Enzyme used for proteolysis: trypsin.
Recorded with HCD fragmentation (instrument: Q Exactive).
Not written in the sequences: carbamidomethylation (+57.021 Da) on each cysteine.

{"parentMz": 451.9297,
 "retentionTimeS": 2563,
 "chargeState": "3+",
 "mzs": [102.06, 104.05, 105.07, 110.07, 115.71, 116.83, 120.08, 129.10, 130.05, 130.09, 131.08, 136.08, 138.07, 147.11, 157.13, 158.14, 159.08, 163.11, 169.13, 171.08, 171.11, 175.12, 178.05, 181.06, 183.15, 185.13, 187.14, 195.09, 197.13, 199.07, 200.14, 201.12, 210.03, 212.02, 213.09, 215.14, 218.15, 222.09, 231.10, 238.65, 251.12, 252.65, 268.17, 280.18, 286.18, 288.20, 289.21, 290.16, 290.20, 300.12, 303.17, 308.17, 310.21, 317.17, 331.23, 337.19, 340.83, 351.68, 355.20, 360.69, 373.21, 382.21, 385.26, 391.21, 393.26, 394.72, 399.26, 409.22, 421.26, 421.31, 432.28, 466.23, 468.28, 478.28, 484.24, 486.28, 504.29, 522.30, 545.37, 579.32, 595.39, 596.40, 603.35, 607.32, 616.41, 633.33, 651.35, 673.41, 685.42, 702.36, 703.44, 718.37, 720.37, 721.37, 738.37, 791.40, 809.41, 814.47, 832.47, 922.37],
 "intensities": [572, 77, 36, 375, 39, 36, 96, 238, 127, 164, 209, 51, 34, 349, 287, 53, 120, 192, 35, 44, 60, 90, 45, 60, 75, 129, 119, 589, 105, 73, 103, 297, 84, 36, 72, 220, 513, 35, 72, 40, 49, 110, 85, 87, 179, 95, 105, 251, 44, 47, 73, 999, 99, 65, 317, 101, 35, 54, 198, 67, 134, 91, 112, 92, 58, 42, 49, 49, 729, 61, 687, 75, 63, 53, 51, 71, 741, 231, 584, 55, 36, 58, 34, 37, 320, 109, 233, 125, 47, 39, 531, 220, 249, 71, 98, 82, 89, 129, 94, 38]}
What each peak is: [(147.11, "y1"), (218.15, "y2"), (331.23, "y3"), (432.28, "y4"), (545.37, "y5"), (616.41, "y6"), (703.44, "y7"), (832.47, "y8"), (195.09, "b2"), (308.17, "b3"), (421.26, "b4"), (522.30, "b5"), (651.35, "b6"), (738.37, "b7"), (809.41, "b8"), (129.10, "y1-H2O"), (130.09, "y1-NH3"), (200.14, "y2-H2O"), (201.12, "y2-NH3"), (685.42, "y7-H2O"), (814.47, "y8-H2O"), (290.16, "b3-H2O"), (504.29, "b5-H2O"), (252.65, "b5-H2O²⁺"), (633.33, "b6-H2O"), (317.17, "b6-H2O²⁺"), (720.37, "b7-H2O"), (360.69, "b7-H2O²⁺"), (791.40, "b8-H2O"), (280.18, "a3"), (393.26, "a4"), (131.08, "int(SA-CO)"), (157.13, "int(AL-CO)"), (159.08, "int(SA)"), (171.11, "int(GI)"), (185.13, "int(AL)"), (187.14, "int(LT-CO)"), (197.13, "int(LT-H2O)"), (213.09, "int(TE-H2O)"), (215.14, "int(LT)"), (231.10, "int(TE)"), (268.17, "int(ALT-H2O)"), (286.18, "int(ALT)"), (373.21, "int(SALT)"), (399.26, "int(ALTL)"), (102.06, "imm E"), (110.07, "imm H")]
First choice: HGILTESALTLAK, 99%
PTMs: none; Chemical formula: C60H104N16O19; Theoretical neutral mass: 1352.7664 Da; Precursor mass error: +0.7 ppm; Bond coverage: 11 of 12; Precursor neutral mass: 1352.767 Da; Residues the ladder does not order: H1-G2